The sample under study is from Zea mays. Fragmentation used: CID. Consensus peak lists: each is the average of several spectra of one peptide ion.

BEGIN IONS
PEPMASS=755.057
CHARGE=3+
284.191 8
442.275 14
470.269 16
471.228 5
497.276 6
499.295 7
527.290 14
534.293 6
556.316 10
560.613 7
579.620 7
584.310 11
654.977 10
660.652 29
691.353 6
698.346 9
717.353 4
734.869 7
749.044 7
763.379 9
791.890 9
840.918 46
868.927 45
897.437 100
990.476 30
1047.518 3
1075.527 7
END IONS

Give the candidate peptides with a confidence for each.
IGLWGGPGGSAQDITAERPPQR
ID confidence: high, 99%

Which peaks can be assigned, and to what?
497.276: y4 | 534.293: y9^2+ | 691.353: y12^2+ | 734.869: y13^2+ | 763.379: y14^2+ | 791.890: y15^2+ | 868.927: y17^2+ | 897.437: y18^2+ | 990.476: y19^2+ | 660.652: y19^3+ | 698.346: y20^3+ | 1075.527: y21^2+ | 717.353: y21^3+ | 284.191: b3 | 470.269: b4 | 527.290: b5 | 584.310: b6 | 442.275: a4 | 499.295: a5 | 556.316: a6 | 749.044: p-H2O^3+